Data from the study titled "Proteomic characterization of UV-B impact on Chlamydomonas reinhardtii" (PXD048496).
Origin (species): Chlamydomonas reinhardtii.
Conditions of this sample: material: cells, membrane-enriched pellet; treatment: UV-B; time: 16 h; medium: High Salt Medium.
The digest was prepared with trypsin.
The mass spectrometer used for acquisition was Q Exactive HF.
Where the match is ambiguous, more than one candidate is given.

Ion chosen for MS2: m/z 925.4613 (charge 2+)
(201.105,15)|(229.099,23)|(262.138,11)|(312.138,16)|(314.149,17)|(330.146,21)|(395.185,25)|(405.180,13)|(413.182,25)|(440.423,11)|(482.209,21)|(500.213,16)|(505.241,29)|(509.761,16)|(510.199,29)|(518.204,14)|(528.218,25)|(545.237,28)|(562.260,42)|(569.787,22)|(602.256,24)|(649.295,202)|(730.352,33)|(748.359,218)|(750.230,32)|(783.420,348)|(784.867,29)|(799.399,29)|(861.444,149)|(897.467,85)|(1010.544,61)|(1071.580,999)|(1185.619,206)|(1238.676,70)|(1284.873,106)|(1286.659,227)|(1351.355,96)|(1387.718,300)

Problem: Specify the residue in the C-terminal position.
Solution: K, lysine.

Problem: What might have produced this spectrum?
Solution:
1. FSPMTTNPIIVSGGWDK (confident)

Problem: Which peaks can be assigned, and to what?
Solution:
201.105 → int(PM-CO)
229.099 → int(PM)
262.138 → y2
312.138 → int(PMT-H2O)
314.149 → b3-H2O
330.146 → int(PMT)
505.241 → y4
545.237 → y5-NH3
562.260 → y5
649.295 → y6
730.352 → y7-H2O
748.359 → y7
799.399 → y15-H2O^2
861.444 → y8
1071.580 → y10
1185.619 → y11
1286.659 → y12
1387.718 → y13

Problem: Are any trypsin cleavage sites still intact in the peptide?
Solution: Missed cleavages: none.

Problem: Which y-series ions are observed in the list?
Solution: y2, y4, y5, y6, y7, y8, y10, y11, y12 and y13.

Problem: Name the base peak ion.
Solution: m/z 1071.580: y10, the last 10 residues (PIIVSGGWDK), charge 1+.